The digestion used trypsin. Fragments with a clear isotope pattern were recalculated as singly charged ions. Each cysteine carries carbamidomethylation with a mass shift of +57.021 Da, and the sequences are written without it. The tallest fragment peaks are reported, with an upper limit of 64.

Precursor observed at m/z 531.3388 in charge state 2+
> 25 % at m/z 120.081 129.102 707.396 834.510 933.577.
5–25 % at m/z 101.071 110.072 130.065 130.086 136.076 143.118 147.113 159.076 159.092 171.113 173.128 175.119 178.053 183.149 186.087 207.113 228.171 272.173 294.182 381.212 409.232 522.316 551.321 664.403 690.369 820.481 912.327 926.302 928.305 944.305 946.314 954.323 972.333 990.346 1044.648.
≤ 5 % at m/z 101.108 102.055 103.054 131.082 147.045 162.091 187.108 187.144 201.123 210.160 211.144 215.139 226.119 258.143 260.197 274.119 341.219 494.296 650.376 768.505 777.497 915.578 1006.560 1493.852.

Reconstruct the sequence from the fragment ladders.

Precursor (2+) at m/z 531.3388: neutral mass 1060.663 Da.

y ions, from the C-terminus, starting at water plus a proton (19.018):
y1 147.113: +128.095 = K
y2 294.182: +147.069 = F
y3 381.212: +87.030 = S
y4 494.296: +113.084 = L/I
y5 551.321: +57.025 = G
y6 664.403: +113.082 = L/I
y7 777.497: +113.094 = L/I
y8 834.510: +57.013 = G
y9 933.577: +99.067 = V
Remaining mass between the last y ion and MH+: 128.09 = K

For the b series, read from the N-terminus and start from a proton (1.007):
b2 228.171: +227.164 = a gap (could be K + V, in either order)
b? 768.505: +540.334 = a stretch of undetermined residues
b? 915.578: +147.073 = F
Spacing between the final b ion and MH+ minus water: 128.08 = K

Match = KVGLLGLSFK, mass (calc.) = 1060.664 Da. The mass differences alone cannot distinguish L from I.

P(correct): 99%
Fragment ions:
- y1-18, 129.102
- y8, 834.510
- imm. F, 120.081
- y9, 933.577
- y1, 147.113
- y6, 664.403
- y5, 551.321
- y1-17, 130.086
- y3, 381.212
- y2, 294.182
- b2, 228.171
- int. GLS, 258.143
- a1, 101.108
- int. GLLG, 341.219
- b2-17, 211.144
- b2-18, 210.160
- b8, 768.505
- b9, 915.578
- y4, 494.296
- y7, 777.497